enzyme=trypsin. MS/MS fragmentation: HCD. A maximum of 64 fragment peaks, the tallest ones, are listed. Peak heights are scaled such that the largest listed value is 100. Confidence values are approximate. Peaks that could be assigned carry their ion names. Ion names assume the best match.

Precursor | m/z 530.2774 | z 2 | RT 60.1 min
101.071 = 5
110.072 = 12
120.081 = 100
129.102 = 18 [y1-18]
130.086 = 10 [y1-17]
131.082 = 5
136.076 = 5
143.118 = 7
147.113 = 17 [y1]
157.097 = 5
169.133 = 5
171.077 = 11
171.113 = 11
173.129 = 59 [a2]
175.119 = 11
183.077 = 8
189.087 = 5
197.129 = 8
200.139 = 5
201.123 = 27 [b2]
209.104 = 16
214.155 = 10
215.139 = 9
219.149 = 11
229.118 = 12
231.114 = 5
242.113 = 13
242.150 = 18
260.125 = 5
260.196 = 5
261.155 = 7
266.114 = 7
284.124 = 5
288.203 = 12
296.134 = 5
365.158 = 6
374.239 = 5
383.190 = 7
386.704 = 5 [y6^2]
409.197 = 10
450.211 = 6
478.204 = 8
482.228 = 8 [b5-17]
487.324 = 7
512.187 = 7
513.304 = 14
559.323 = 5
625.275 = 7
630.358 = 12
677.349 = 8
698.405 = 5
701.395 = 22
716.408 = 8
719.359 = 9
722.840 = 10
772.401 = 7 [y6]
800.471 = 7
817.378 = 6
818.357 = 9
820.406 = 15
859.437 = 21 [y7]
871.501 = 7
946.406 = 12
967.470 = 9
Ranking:
1. TVSPNWEVK	0.90
Modifications: none | Mass error: +0.6 ppm | Order not fixed by the main ion series: T1-V2, P4-V8